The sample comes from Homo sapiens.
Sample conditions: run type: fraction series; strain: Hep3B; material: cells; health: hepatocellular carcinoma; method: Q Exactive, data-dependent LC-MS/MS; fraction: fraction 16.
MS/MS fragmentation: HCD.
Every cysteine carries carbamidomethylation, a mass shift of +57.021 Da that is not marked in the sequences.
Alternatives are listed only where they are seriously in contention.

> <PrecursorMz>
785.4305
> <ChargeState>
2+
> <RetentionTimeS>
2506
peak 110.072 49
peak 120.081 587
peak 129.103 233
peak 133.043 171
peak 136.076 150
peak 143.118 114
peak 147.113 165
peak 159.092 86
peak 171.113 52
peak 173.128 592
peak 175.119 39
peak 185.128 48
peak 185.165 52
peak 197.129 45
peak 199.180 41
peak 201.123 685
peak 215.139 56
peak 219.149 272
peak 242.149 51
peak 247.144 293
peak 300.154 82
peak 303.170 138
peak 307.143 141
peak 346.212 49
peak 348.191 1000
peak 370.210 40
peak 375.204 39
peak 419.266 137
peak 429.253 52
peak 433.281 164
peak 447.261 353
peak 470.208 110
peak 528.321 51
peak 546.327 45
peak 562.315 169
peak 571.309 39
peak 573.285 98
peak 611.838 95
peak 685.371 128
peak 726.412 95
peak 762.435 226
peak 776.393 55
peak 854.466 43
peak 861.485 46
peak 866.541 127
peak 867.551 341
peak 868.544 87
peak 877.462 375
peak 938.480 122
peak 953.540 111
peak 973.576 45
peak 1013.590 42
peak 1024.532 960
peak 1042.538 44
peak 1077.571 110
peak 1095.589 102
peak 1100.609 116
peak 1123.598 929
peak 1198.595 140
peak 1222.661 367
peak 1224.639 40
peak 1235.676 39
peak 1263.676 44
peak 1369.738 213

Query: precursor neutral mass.
1568.846 Da, calculated as (m/z − 1.00728) × 2.

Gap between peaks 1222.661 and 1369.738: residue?
A residue mass of 147.068, that of phenylalanine (F), matches the observed gap of 147.077.

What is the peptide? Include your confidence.
SIFVVFDSIESAKK
Reliability: confident

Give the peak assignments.
120.081: Imm-F, 129.103: y1-18, 147.113: y1, 173.128: a2, 201.123: b2, 219.149: internal FV-28, 247.144: internal FV, 346.212: internal FVV, 348.191: b3, 419.266: a4, 429.253: b4-18, 433.281: y4, 447.261: b4, 528.321: b5-18, 546.327: b5, 562.315: y5, 611.838: y11^2, 685.371: y12^2, 762.435: y7, 877.462: y8, 1024.532: y9, 1123.598: y10, 1222.661: y11, 1369.738: y12

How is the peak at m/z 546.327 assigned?
m/z 546.327, ion b5, the first 5 residues (SIFVV), charge 1+.

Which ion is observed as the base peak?
For m/z 348.191, the assignment is b3: the first 3 residues (SIF), charge 1+.

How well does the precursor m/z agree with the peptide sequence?
From the calculated m/z, 785.4298, an error of +0.9 ppm follows.